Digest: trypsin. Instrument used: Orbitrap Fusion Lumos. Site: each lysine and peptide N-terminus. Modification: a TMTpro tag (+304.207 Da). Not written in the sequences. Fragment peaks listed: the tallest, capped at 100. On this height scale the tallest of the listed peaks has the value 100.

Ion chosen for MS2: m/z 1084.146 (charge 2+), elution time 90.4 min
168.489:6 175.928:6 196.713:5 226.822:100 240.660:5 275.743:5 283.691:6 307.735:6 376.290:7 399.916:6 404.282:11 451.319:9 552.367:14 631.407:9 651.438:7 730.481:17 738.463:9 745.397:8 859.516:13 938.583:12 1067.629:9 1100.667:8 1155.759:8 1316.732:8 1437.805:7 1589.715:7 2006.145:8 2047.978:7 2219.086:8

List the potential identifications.
VNLVEQLESLSVTK
Match confidence: confident

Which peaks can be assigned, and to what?
b4 = 730.481, y2 = 552.367, b5 = 859.516, y6 = 938.583, b1 = 404.282, b3 = 631.407, y4 = 738.463, y7 = 1067.629, y1 = 451.319, b9 = 1316.732, b7 = 1100.667, y3 = 651.438, a1 = 376.290, y10 = 1437.805